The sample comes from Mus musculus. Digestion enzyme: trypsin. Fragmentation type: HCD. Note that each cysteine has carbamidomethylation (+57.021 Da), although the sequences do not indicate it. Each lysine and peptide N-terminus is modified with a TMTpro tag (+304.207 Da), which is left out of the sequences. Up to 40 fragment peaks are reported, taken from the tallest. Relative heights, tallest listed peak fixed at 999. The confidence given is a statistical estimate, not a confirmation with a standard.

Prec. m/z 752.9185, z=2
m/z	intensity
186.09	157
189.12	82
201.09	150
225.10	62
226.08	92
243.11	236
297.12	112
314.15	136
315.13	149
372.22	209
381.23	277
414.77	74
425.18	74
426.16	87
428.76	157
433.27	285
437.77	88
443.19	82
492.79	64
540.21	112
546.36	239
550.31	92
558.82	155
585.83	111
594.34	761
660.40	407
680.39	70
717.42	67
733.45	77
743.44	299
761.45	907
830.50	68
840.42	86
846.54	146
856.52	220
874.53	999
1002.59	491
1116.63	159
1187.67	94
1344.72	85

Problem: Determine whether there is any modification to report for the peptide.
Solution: No.

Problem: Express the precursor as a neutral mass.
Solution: Neutral mass: 1503.822 Da; formula: (m/z − 1.00728) × 2.

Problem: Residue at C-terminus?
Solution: Valine, i.e. V.

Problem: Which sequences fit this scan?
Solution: QLNTIQNAEAV (confidence 99%)

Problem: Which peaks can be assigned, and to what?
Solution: 186.09: int(NA) | 189.12: y2 | 201.09: int(AE) | 243.11: int(QN) | 297.12: int(NAE-H2O) | 314.15: int(QNA) | 315.13: int(NAE) | 433.27: b1 | 443.19: int(QNAE) | 546.36: b2 | 660.40: b3 | 733.45: a4 | 743.44: b4-H2O | 761.45: b4 | 846.54: a5 | 856.52: b5-H2O | 874.53: b5 | 1002.59: b6 | 1116.63: b7 | 1187.67: b8

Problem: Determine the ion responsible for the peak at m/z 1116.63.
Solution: The identity of the m/z 1116.63 peak is b7: the first 7 residues (QLNTIQN), charge 1+.

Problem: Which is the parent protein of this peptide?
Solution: 4-aminobutyrate aminotransferase, mitochondrial (Abat, P61922), residues 61 to 71.

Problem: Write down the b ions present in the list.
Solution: b1, b2, b3, b4, b5, b6, b7 and b8.